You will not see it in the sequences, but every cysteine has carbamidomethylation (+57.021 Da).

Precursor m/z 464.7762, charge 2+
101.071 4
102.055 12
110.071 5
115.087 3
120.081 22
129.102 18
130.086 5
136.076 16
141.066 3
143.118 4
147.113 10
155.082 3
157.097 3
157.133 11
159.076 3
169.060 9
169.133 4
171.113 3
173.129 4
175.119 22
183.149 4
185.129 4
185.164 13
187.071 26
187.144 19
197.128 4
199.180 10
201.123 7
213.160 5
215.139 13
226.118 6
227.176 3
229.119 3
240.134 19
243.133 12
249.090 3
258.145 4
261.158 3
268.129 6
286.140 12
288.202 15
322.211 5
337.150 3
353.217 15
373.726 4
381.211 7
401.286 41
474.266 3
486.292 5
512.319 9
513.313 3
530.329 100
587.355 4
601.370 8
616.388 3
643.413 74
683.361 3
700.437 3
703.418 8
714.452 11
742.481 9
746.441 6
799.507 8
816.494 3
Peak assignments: y1 +R (175.12); y2 +L (288.20); y3 +L (401.29); y4 +E (530.33); y5 +I (643.41); y5²⁺ (322.21); y6 +V (742.48); y7 +G (799.51); b2 +EG (187.07); b3 +V (286.14); y4-H2O (512.32); b2-H2O (169.06); b3-H2O (268.13); b4-H2O (381.21); a1 (102.06); a2 (159.08); a3 (258.15); internal-GV-CO (129.10); internal-GV (157.10); internal-VI-CO (185.16); internal-LL-CO (199.18); internal-VI (213.16); internal-IE-CO (215.14); internal-LL (227.18); internal-IE (243.13)
Peptide call: EGVIELLR
Probability: 99%
Also possible: n/a
Modified residues: none
Theoretical neutral mass: 927.5389 Da
Mass error: -1.2 ppm
Intensity explained: 64%
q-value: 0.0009
Neutral mass: 927.538 Da

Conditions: Proteins were proteolysed with trypsin. Instrument and fragmentation method: Orbitrap Exploris 480, HCD.